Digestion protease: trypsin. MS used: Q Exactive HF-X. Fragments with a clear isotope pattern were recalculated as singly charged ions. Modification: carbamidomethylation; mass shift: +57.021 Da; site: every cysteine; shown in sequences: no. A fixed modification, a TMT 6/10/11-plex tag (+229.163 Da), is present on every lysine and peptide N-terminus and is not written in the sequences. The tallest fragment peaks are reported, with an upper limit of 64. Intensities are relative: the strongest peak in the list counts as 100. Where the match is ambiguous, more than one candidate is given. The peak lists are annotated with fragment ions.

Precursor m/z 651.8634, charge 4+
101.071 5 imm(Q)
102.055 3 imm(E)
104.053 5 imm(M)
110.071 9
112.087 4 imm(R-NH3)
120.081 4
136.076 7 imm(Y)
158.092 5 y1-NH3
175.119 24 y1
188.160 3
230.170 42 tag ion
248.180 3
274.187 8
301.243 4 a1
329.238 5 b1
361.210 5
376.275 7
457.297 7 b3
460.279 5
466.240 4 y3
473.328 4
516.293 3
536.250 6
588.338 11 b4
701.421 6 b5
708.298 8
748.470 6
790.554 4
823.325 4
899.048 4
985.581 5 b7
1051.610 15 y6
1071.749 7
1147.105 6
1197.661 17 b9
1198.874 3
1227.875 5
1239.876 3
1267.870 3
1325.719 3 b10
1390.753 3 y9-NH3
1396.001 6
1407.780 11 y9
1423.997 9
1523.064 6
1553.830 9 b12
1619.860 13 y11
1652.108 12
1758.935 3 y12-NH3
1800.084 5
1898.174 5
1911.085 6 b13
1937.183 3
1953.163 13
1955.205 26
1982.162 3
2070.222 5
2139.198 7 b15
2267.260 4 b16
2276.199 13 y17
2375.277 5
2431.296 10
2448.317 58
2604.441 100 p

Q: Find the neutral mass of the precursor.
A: Applying (m/z − 1.00728) × 4 yields 2603.424 Da.

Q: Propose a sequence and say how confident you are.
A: VAGMLQRPDQLDKVEQYR
Confidence: 99%

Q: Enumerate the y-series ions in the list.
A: y1, y3, y6, y9, y11 and y17.

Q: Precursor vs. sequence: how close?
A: The theoretical value, m/z 651.8638, yields a relative error of -0.6 ppm.